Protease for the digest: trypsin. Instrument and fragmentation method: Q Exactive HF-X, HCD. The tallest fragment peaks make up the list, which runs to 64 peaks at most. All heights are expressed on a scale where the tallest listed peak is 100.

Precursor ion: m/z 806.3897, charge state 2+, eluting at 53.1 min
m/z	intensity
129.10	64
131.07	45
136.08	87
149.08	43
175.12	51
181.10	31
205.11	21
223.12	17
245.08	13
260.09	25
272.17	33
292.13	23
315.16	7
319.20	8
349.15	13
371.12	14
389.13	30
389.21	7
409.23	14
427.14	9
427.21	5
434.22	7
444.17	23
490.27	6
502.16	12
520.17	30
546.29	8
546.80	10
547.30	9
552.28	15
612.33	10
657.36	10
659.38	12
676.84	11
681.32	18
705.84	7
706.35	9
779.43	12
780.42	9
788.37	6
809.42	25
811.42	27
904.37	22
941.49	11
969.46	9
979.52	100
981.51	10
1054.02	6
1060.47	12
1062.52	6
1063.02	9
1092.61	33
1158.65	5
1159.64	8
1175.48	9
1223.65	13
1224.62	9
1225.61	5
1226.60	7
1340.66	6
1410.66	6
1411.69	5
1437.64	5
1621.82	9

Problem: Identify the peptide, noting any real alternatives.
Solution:
1. SGDEMIGLKEYVDR - 0.99

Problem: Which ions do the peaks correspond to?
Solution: y1 = 175.12 | y3 = 389.21 | y4 = 552.28 | y5 = 681.32 | y6 = 809.42 | y8 = 979.52 | y8^2+ = 490.27 | y9 = 1092.61 | y9^2+ = 546.80 | y10 = 1223.65 | y10^2+ = 612.33 | y11^2+ = 676.84 | b3 = 260.09 | b4 = 389.13 | b5 = 520.17 | b13 = 1437.64 | b4-18 = 371.12 | b5-18 = 502.16 | int(DE) = 245.08 | imm(Y) = 136.08

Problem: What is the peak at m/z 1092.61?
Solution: For m/z 1092.61, the assignment is y9: the last 9 residues (IGLKEYVDR), charge 1+.

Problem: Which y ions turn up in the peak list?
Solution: y1, y3, y4, y5, y6, y8, y9, y10 and y11.